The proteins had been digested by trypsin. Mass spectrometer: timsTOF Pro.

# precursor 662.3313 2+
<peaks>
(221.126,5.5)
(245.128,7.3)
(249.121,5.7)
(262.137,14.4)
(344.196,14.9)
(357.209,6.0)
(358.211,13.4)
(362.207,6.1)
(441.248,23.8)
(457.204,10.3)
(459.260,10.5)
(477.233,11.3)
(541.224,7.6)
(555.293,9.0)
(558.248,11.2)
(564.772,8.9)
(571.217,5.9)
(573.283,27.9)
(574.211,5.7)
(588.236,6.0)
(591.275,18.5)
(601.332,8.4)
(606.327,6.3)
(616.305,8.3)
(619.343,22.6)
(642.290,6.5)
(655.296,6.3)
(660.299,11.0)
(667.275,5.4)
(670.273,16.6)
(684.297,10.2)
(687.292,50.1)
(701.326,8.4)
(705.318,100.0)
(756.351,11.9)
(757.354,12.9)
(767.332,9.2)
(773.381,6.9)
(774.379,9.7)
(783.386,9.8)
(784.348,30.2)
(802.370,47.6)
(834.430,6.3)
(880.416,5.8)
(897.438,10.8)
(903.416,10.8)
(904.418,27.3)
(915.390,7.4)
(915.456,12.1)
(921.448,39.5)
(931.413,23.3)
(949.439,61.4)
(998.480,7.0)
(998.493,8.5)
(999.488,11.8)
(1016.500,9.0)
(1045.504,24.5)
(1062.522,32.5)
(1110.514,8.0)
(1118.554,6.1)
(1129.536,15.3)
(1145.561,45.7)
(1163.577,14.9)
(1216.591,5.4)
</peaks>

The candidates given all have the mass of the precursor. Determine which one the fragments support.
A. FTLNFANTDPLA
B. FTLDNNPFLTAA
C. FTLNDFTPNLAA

Select B (FTLDNNPFLTAA).

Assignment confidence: 0.99
Fragment annotation:
705.318 → b6+
949.439 → b8+
802.370 → b7+
1145.561 → b10-H2O+
921.448 → a8+
1062.522 → b9+
1045.504 → b9-NH3+
619.343 → y6+
591.275 → b5+
344.196 → b3-H2O+
1163.577 → b10+
262.137 → y3+
358.211 → internal PFL
477.233 → b4+
459.260 → internal PFLT
457.204 → internal LDNN
774.379 → a7+
601.332 → y6-H2O+
245.128 → internal PF
362.207 → b3+
357.209 → y4-H2O+
249.121 → b2+
221.126 → a2+
1216.591 → b11-H2O+